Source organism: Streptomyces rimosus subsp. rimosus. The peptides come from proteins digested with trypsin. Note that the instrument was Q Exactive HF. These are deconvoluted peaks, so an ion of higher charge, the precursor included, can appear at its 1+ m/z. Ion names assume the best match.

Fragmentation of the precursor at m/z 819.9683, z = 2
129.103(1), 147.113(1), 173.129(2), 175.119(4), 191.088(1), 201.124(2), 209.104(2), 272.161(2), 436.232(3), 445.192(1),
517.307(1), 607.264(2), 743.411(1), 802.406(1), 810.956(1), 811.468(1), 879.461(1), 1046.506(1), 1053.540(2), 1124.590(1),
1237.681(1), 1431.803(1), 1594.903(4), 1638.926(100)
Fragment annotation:
| m/z | ion |
|---|---|
| 175.119 | y1 |
| 517.307 | y5 |
| 743.411 | y7 |
| 201.124 | b2 |
| 272.161 | b3 |
| 1053.540 | y10-NH3 |
| 1124.590 | y11-NH3 |
| 1237.681 | y12-NH3 |
| 173.129 | a2 |
| 810.956 | parent-H2O 2+ |
| 1638.926 | parent |
Candidates, best first:
1) TVAILAGNRPEALSAR - 0.90
Modifications: none
Molecular formula: C70H123N23O22
Explained intensity: 85%
Backbone bonds with an ion: 5 of 15
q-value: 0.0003
Protein: 8-demethylnovobiocic acid synthase (novL4, A0ABY3Z7V1)
Taxon: Streptomyces rimosus
Order not fixed by the main ion series: T1-V2, I4-R9, P10-E11, A12-A15